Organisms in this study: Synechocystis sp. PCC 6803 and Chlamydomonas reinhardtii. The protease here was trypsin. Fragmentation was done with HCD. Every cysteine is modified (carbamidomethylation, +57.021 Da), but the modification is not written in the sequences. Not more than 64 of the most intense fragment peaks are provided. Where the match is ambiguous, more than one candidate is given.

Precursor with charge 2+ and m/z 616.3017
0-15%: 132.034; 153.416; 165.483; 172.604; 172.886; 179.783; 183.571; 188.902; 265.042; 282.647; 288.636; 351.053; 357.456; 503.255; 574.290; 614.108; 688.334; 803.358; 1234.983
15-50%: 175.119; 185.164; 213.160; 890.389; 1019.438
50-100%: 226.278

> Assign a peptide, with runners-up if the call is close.
LVESDNAAAADR
Estimated confidence: almost certain, 99%
Competing matches: none close

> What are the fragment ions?
175.12 → y1+
503.26 → y5+
574.29 → y6+
688.33 → y7+
803.36 → y8+
890.39 → y9+
1019.44 → y10+
213.16 → b2+
185.16 → a2+

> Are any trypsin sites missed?
No site was missed.

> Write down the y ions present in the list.
y1, y5, y6, y7, y8, y9 and y10.